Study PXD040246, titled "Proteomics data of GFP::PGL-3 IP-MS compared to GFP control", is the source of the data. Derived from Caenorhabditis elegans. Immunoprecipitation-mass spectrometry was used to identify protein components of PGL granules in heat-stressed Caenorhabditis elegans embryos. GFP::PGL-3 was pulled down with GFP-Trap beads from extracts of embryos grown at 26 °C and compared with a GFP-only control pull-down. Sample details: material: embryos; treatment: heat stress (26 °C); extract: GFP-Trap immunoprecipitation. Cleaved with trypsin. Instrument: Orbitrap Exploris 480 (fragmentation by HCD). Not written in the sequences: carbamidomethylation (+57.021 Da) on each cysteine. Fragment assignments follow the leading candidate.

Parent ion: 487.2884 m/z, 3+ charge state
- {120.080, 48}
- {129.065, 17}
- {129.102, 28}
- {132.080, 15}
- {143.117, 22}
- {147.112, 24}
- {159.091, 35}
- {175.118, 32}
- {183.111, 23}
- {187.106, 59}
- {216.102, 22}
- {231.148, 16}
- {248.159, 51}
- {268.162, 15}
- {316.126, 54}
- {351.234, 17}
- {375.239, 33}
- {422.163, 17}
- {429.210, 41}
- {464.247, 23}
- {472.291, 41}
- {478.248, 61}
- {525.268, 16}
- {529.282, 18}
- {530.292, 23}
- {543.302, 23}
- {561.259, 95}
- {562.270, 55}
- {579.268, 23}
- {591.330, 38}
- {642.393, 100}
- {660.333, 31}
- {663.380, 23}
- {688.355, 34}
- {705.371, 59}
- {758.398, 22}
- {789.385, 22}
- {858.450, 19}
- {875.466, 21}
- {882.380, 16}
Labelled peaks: {"y1": 147.112, "y2": 248.159, "y4": 478.248, "y5": 591.330, "y6": 705.371, "y8": 875.466, "y10²⁺": 543.302, "b3": 375.239, "b4": 472.291, "b6": 642.393, "y1-H2O": 129.102, "y6-NH3": 688.355, "y8-NH3": 858.450, "internal PLG": 268.162, "imm. F": 120.080}
Likeliest peptide: KVFPLGLNLTETK
Confidence in the match: 0.99
PTMs: none; Formula: C68H114N16O19; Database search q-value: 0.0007; Protein match: Proteasome component Ecm29 N-terminal domain-containing protein (ecps-1, Q18983); Position in protein: 225-237; Order not shown by the fragments: K1-F3, T10-E11